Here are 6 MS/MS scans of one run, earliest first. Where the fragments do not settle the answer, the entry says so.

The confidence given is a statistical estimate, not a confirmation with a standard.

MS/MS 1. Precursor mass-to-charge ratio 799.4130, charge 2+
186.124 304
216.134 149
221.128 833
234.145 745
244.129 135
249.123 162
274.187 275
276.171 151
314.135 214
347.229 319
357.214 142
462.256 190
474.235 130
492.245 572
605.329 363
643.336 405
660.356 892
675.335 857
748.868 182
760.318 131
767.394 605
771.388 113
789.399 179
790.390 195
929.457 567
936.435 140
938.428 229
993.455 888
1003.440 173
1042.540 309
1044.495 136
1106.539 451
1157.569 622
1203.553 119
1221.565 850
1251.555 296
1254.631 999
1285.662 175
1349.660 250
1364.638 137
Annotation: 274.19 y2, 1044.50 y9, 1157.57 y10, 1254.63 y11
Best match: ASGKPLSEINPDDVR (0.90)

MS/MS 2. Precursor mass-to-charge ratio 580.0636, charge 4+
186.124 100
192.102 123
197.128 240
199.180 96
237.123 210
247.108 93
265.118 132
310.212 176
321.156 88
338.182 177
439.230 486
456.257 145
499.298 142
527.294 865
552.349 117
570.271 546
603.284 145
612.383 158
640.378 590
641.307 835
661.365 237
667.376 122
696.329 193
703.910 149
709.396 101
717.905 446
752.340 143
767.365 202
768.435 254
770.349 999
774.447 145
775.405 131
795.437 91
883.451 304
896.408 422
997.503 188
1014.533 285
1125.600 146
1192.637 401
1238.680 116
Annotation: 186.12 internal GK, 197.13 internal PV, 237.12 internal TY-CO, 247.11 internal TY-H2O, 265.12 internal TY, 310.21 internal PVL, 321.16 y5++, 338.18 y2, 439.23 y3, 456.26 b4, 499.30 a5, 527.29 b5, 570.27 y4, 612.38 a6, 640.38 b6, 641.31 y5, 661.37 b13++, 709.40 b14-NH3++, 717.91 b14++, 752.34 y6-H2O, 768.44 b7, 770.35 y6, 774.45 b15++, 775.41 y14++, 997.50 b10, 1125.60 b11, 1192.64 y10
Best match: ARDLALQDGGKPVLIEAMTYR (0.99)

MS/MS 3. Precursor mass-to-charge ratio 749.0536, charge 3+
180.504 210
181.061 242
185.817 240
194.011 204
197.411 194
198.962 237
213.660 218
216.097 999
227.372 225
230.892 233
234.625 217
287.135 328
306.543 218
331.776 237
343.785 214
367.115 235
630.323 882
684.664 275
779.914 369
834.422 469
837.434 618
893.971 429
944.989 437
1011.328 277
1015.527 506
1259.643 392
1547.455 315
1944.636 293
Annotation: 216.10 b2, 287.14 b3, 630.32 y10++, 779.91 y13++, 837.43 y14++, 893.97 y15++, 1015.53 y18++, 1259.64 y10
Best match: SQAATLDSLVPPTDEFELRR (0.90)

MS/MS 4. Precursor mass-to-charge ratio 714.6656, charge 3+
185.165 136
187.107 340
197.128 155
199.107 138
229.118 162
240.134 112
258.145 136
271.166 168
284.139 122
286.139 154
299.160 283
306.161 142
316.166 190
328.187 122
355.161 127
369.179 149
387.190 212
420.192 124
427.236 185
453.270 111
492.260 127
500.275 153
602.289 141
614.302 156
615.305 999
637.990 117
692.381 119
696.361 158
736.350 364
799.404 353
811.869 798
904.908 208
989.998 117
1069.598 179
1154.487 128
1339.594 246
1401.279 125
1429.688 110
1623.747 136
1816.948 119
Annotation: 187.11 b2, 258.15 y2-H2O, 286.14 internal TSP, 316.17 b3-H2O, 736.35 y6, 811.87 y14++, 904.91 y15++, 1154.49 y10, 1339.59 y12
Best match: VSFWPWGKDDTSPESFEK (0.90)

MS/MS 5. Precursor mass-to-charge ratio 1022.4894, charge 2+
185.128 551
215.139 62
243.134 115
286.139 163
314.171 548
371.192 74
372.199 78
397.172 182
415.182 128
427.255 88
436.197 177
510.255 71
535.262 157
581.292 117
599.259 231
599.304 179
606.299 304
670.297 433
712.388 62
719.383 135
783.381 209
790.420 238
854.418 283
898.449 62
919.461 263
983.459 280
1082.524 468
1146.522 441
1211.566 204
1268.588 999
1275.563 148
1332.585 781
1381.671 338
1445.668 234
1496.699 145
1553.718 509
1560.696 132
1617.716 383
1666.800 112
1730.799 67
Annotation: 185.13 b2, 215.14 internal LE-CO, 243.13 internal LE, 286.14 internal LGD, 314.17 b3, 372.20 y3-CH4SO, 415.18 internal ELGD, 427.26 b4, 436.20 y3, 535.26 y4-CH4SO, 581.29 b6-H2O, 599.26 y4, 599.30 b6, 606.30 y5-CH4SO, 670.30 y5, 712.39 b7, 719.38 y6-CH4SO, 783.38 y6, 790.42 y7-CH4SO, 854.42 y7, 898.45 b9, 919.46 y8-CH4SO, 983.46 y8, 1082.52 y9-CH4SO, 1146.52 y9, 1211.57 y10-CH4SO, 1268.59 y11-CH4SO, 1275.56 y10, 1332.59 y11, 1381.67 y12-CH4SO, 1445.67 y12, 1496.70 y13-CH4SO, 1553.72 y14-CH4SO, 1560.70 y13, 1617.72 y14, 1666.80 y15-CH4SO, 1730.80 y15
Best match: ALELGDLGEYEALAYNM(+15.99)R (0.99)

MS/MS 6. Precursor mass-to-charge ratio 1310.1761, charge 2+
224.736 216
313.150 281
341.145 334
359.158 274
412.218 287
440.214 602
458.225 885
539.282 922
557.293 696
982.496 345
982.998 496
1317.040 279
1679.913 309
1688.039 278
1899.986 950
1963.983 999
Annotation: 341.15 b4-H2O, 359.16 b4, 440.21 b5-H2O, 458.23 b5, 539.28 b6-H2O, 557.29 b6, 982.50 y20++, 983.00 y20++ iso1, 1899.99 y20-CH4SO, 1963.98 y20
Best match: EGTAVVVPGNVGDIGGM(+15.99)IATALSVYGR (0.60)

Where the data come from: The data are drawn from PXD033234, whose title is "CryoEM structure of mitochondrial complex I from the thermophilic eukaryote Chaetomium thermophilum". Sampled organism(s): Thermochaetoides thermophila. The peptides result from digestion with trypsin. Fragmentation by HCD; spectra measured on Orbitrap Fusion Lumos.